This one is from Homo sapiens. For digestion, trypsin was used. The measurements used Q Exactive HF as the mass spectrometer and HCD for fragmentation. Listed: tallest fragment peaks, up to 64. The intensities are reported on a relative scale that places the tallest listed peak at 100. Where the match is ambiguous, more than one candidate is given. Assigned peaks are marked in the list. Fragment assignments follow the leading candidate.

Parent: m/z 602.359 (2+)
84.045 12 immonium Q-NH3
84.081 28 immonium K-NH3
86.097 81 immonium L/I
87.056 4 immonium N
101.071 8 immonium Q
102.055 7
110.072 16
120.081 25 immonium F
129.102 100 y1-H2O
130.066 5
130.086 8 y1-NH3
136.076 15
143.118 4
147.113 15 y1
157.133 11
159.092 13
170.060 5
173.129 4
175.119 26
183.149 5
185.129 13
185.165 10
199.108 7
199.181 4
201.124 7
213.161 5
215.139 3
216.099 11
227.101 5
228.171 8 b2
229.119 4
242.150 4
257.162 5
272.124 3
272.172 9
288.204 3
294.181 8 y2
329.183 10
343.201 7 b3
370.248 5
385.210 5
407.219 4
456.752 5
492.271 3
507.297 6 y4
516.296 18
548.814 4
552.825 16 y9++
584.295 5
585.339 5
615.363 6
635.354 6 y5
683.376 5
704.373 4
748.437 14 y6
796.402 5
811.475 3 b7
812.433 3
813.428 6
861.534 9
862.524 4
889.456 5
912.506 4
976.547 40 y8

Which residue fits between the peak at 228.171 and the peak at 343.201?
Observed difference: 115.030. Matching residue: aspartate (D). Residue mass: 115.027.

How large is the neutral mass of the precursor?
1202.703 Da. Working: subtract the proton mass 1.00728 from the m/z, then multiply by 2.

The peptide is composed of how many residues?
Length: 10 residues.

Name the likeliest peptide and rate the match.
- VKDILQNVFK [99%]